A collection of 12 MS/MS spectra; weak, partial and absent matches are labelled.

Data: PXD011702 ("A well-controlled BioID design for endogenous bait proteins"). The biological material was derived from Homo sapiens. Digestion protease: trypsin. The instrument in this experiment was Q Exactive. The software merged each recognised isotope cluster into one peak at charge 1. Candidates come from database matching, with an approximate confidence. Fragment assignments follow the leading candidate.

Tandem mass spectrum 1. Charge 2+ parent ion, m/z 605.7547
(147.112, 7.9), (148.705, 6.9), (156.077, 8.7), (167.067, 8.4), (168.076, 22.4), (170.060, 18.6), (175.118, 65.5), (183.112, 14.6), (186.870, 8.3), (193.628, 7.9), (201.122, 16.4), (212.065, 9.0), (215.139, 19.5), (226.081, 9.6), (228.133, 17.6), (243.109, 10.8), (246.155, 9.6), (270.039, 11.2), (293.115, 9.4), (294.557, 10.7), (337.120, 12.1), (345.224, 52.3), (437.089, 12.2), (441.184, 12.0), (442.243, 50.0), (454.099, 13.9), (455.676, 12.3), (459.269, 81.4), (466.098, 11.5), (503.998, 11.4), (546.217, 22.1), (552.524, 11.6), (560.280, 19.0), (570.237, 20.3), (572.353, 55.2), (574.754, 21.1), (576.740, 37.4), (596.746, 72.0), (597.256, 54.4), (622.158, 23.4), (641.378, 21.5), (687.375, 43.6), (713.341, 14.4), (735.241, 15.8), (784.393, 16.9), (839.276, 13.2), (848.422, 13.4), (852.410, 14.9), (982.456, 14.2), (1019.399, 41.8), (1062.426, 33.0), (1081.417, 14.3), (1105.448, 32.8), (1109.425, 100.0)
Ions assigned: no ion series assigned
Match: no confident match

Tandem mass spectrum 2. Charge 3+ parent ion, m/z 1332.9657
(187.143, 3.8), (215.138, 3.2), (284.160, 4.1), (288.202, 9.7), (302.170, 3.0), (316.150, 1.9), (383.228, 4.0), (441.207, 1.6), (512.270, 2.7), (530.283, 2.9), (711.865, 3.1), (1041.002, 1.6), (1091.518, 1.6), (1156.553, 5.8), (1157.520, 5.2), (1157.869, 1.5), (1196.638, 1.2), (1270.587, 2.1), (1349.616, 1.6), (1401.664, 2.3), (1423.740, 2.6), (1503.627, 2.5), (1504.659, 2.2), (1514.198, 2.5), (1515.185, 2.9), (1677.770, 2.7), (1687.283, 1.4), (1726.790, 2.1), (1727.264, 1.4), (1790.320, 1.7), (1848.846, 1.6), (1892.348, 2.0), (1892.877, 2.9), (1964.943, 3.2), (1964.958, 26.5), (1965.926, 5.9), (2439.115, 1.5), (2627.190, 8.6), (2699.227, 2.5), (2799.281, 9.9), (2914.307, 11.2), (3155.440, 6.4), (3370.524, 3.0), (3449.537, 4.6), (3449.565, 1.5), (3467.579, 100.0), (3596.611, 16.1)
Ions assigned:
- y2 +LR, 288.20
- y10, 1196.64
- y12^2 +PE, 711.87
- y17, 1964.96
- y21, 2439.12
- y22^2 +T, 1270.59
- y23 +S, 2627.19
- y24^2 +A, 1349.62
- y25 +T, 2799.28
- y26 +D, 2914.31
- y27^2 +L, 1514.20
- y28 +Q, 3155.44
- y30 +SQ, 3370.52
- y31 +P, 3467.58
- y32 +E, 3596.61
- b2 +TL, 215.14
- b3 +S, 302.17
- b5 +VE, 530.28
- y31-H2O, 3449.57
- y32-NH3^2, 1790.32
- b3-H2O, 284.16
- b4-H2O, 383.23
- b5-H2O, 512.27
- a2, 187.14
- internal SVE, 316.15
- internal PSQQ, 441.21
Match: TLSVEPSQQLDTASTEETDPETSQPEPNRPSELDLR
How sure: strong
Also possible: none
PTMs: none; Calculated mass: 3995.8720 Da; Mass error: +0.8 ppm; Protein: Gem-associated protein 5 (GEMIN5, Q8TEQ6); Protein positions: 1309-1344

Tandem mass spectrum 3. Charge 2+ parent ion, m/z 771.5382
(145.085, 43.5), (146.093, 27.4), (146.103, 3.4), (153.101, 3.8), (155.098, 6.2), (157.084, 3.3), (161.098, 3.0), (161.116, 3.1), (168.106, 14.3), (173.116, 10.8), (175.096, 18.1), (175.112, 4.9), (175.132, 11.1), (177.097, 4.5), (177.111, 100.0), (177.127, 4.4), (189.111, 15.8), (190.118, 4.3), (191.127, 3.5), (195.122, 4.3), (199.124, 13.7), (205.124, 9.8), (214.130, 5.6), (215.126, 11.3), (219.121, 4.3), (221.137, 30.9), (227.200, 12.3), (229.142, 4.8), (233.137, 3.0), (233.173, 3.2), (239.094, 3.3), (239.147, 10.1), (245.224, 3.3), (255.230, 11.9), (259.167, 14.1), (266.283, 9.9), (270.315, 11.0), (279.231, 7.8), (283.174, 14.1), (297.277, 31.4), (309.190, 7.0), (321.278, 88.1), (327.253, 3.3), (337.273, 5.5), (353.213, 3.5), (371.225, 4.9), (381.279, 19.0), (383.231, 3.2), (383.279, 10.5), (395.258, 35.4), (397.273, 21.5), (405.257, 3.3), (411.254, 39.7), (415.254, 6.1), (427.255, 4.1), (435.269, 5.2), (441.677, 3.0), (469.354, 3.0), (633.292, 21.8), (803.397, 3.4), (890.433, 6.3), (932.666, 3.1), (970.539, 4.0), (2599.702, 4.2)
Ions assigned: no ion series assigned
Match: unassigned

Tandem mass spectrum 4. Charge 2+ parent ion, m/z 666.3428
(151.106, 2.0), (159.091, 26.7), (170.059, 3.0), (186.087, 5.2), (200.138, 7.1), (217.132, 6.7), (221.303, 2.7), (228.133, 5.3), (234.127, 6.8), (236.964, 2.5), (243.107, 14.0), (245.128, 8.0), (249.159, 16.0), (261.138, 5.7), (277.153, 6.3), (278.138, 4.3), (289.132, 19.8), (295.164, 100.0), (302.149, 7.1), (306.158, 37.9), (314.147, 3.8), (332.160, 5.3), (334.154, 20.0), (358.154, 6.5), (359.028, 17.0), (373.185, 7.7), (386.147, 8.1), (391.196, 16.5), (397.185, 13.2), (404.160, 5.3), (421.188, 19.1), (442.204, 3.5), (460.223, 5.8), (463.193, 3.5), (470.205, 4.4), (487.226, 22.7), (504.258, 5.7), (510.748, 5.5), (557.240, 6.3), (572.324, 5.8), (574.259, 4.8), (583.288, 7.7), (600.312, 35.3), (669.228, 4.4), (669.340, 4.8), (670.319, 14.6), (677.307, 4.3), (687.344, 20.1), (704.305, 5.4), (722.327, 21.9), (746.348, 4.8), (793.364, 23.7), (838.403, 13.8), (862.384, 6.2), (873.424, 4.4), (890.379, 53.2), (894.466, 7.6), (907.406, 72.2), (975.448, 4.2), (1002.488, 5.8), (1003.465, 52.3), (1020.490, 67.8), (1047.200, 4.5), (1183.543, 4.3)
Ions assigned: no ion series assigned
Match: unidentified

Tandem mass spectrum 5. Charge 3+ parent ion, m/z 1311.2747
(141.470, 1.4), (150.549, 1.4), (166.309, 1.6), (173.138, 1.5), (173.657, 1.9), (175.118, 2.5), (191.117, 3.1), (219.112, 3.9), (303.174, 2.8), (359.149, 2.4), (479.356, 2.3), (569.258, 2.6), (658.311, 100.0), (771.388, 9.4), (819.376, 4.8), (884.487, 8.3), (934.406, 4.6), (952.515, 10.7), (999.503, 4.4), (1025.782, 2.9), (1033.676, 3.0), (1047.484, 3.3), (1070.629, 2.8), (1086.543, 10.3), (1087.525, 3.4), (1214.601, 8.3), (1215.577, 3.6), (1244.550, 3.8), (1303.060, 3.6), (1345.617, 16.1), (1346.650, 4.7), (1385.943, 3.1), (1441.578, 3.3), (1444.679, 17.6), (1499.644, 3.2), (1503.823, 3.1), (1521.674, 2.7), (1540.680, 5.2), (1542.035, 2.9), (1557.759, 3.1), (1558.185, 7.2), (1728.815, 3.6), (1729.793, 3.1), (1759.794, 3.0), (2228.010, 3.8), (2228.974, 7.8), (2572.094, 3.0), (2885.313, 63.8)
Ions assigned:
- y1 +R, 175.12
- y2 +Q, 303.17
- y5 +PEE, 658.31
- y6 +I, 771.39
- y7 +L, 884.49
- y8 +D, 999.50
- y9 +S, 1086.54
- y10 +Q, 1214.60
- y11 +M, 1345.62
- y12 +V, 1444.68
- y14 +WE, 1759.79
- y27, 2885.31
- b2 +AF, 219.11
- b7, 819.38
- b8 +D, 934.41
- b9 +I, 1047.48
- b24^2, 1244.55
- y18-H2O^2, 1087.53
- b15-H2O, 1521.67
- a2, 191.12
Match: AFEETQIDIPGGGSHGGSTMSLWEVMQSDLIPEEQR
How sure: strong
Also possible: none
PTMs: none; Calculated mass: 3930.8040 Da; Mass error: -0.4 ppm; Protein: Plectin (PLEC, Q15149); Protein positions: 3703-3738

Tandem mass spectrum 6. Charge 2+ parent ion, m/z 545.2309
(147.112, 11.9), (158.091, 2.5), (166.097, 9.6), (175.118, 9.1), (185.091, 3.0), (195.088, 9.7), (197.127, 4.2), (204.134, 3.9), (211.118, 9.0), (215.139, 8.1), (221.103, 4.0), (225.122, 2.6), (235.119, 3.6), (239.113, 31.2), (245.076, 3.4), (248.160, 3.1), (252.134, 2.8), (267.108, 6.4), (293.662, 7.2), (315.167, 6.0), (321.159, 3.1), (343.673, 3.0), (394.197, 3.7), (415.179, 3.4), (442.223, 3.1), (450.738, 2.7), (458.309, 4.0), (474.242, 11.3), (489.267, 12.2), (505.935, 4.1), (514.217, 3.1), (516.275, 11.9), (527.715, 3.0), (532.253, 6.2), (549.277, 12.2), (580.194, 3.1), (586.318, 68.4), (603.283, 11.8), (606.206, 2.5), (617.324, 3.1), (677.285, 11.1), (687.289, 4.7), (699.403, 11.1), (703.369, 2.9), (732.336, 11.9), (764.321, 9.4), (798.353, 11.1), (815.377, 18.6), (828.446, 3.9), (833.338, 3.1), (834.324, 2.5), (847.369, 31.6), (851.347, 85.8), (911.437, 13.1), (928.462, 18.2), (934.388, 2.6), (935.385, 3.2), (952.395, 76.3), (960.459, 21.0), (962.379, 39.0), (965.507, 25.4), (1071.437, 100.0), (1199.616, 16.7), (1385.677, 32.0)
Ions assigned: no ion series assigned
Match: no confident match

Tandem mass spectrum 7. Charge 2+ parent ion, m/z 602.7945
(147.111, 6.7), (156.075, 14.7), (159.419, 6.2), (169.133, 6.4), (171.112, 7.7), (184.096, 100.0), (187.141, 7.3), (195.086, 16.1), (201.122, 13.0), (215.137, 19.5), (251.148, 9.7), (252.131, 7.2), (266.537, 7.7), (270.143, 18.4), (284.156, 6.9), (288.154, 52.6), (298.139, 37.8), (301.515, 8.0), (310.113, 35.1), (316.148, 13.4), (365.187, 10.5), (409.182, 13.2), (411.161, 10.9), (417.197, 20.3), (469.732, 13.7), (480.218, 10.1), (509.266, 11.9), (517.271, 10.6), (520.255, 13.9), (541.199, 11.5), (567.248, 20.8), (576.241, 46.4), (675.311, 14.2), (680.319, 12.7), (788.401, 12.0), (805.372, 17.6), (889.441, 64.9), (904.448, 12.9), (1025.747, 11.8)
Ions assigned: no ion series assigned
Match: no reliable match

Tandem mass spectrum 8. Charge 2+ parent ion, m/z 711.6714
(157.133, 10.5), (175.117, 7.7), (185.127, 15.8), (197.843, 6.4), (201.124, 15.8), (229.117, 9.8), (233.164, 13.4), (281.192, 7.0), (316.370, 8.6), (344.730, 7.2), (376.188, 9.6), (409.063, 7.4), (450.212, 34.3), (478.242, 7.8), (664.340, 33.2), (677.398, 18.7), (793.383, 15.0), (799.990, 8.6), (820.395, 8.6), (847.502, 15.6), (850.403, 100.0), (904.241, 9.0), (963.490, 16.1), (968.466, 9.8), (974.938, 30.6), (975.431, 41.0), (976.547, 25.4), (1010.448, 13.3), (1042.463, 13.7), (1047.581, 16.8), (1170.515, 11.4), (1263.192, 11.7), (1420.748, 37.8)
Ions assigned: no ion series assigned
Match: no confident match

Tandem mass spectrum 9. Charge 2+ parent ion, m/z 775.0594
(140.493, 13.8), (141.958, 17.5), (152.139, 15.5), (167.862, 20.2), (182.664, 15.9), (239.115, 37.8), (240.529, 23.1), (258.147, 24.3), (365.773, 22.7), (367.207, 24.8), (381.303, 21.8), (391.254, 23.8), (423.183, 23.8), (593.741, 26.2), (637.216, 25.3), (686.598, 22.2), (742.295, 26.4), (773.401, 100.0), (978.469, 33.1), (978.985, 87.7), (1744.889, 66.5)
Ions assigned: no ion series assigned
Match: not identified

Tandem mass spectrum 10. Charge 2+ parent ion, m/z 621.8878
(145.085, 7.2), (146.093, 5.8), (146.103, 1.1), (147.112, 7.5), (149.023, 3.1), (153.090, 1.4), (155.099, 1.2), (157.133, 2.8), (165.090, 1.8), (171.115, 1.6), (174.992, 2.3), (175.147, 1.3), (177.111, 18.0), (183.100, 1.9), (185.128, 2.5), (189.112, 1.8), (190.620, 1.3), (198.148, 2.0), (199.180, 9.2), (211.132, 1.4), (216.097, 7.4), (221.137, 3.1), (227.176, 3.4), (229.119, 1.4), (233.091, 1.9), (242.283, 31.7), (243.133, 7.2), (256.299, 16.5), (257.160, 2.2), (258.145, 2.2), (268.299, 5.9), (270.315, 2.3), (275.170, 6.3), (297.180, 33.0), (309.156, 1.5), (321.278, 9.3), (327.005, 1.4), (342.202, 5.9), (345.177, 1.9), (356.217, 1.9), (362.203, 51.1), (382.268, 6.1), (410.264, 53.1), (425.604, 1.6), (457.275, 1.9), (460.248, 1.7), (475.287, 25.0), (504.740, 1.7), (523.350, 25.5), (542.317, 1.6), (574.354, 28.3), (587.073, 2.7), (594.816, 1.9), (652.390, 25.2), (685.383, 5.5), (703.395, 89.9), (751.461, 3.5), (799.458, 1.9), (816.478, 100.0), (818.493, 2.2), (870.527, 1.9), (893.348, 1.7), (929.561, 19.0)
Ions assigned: no ion series assigned
Match: no confident match

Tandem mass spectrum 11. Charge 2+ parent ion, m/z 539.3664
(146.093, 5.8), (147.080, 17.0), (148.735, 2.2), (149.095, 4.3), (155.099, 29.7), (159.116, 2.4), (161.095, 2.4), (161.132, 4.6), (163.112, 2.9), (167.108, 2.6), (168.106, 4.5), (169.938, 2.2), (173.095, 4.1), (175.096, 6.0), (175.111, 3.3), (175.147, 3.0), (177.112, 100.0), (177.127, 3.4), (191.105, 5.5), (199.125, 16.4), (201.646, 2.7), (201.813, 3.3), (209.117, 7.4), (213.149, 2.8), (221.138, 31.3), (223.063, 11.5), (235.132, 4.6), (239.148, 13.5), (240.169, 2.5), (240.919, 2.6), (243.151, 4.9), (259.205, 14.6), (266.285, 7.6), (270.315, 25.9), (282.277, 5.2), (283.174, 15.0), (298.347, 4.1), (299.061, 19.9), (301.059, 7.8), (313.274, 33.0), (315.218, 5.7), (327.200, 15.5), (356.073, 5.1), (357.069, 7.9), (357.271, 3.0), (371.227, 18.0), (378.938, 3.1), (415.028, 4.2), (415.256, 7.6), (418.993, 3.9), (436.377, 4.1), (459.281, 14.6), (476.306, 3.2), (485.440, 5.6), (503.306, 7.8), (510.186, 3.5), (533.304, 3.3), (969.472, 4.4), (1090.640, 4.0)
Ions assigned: no ion series assigned
Match: unknown

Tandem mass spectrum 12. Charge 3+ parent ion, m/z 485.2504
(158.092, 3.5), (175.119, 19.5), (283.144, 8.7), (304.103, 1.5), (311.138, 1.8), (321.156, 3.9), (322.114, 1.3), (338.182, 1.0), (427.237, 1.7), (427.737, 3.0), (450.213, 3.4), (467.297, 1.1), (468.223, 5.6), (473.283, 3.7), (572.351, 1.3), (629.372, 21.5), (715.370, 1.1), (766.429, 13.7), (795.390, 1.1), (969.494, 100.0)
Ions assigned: no ion series assigned
Match: unassigned